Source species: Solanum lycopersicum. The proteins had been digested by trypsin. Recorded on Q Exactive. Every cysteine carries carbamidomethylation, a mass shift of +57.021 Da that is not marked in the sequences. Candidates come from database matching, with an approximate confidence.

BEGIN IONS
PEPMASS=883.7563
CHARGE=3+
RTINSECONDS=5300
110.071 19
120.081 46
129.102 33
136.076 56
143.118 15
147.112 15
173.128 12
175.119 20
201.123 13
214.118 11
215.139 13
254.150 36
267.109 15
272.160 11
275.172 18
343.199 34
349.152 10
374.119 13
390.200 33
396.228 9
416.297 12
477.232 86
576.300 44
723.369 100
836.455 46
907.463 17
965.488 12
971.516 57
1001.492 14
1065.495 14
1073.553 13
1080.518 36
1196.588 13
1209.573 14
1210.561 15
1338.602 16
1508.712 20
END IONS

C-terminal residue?
Lysine (K)

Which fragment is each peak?
y1: 147.112
y3: 275.172
y4: 390.200
y5: 477.232
y6: 576.300
y7: 723.369
y8: 836.455
y9: 965.488
y10: 1080.518
y11: 1209.573
y12: 1338.602
y14: 1508.712
b3: 272.160
b4: 343.199
y1-H2O: 129.102
y2-NH3: 201.123
b3-H2O: 254.150
internal NV: 214.118
internal YAN: 349.152
internal EEN(+0.98): 374.119
imm(F): 120.081
imm(Y): 136.076

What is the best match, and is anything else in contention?
ASIASTYYANVGLEEN(+0.98)EIFVSDGAK (secure, 98%)

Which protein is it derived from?
Aminotransferase class I/classII large domain-containing protein (LOC101252192, A0A3Q7HVG8), residues 140 to 164.